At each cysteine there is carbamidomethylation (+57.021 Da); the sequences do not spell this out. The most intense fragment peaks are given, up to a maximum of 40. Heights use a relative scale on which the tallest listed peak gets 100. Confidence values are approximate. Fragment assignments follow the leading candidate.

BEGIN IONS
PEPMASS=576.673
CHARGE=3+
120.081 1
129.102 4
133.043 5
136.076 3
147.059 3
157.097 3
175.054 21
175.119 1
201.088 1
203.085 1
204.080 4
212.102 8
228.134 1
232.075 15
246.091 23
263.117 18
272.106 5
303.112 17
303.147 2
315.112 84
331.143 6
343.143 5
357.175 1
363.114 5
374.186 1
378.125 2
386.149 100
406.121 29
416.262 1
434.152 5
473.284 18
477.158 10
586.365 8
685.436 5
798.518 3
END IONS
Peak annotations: {"y1 +R": 175.119, "y4 +ALG": 416.262, "y5 +G": 473.284, "y6 +L": 586.365, "y7 +V": 685.436, "y8 +I": 798.518, "b2 +GV": 157.097, "b3 +A": 228.134, "b4 +E": 357.175, "a2": 129.102, "Y immonium": 136.076}
ID: GVAEVYPTIIVLGALGR
Reliability: 90%
Next best: nothing close
Chemical formula: C80H134N20O22 | Monoisotopic mass: 1726.9982 Da | Intensity explained: 11% | Bonds covered: 9 of 16 | Neutral mass: 1726.997 Da | Order taken from the database: G1-V2, V5-I9, A14-G16

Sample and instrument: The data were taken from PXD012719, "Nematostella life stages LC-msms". Sample: Nematostella vectensis. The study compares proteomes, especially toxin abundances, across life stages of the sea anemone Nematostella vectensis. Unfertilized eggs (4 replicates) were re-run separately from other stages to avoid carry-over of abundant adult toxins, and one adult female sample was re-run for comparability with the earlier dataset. The protein sample was treated with trypsin for digestion. Mass spectrometer: Q Exactive. The software merged each recognised isotope cluster into one peak at charge 1.